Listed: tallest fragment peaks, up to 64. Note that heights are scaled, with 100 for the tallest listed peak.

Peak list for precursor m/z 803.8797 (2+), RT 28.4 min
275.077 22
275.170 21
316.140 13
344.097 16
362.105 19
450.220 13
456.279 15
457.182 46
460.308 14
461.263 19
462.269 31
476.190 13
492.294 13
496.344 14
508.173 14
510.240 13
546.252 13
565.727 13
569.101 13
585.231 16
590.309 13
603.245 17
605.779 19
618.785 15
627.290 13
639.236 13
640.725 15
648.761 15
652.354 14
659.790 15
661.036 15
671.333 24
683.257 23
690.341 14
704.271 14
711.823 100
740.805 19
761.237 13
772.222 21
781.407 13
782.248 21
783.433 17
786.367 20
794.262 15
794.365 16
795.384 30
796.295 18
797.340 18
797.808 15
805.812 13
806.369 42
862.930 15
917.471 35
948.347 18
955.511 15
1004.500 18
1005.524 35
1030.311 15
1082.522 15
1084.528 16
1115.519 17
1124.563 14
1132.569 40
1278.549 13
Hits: {"NC[+57.0215]SLQSIDVESVQK": "90%"}
Elemental formula: C65H111N19O26S
Theoretical neutral mass: 1605.7668 Da
Precursor error: -13.7 ppm
Intensity explained: 25%
Backbone bonds with an ion: 8 of 13
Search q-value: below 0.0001
Neutral mass: 1605.745 Da
Residues the ladder does not order: N1-C2, I7-V9, S11-V12, Q13-K14
Ions assigned: b4-18 457.182, y10 1132.569, y8 917.471, precursor-17^2 795.384, b2 275.077, y2 275.170, y4 461.263, b3 362.105, y9 1004.500, b5 603.245, b5-18 585.231, b3-18 344.097, y5 590.309

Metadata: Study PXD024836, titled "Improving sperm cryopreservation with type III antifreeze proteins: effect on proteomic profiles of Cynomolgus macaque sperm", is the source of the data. Sample details: organism: Macaca fascicularis; material: sperm. Proteolytic enzyme: trypsin. Data were collected on timsTOF Pro.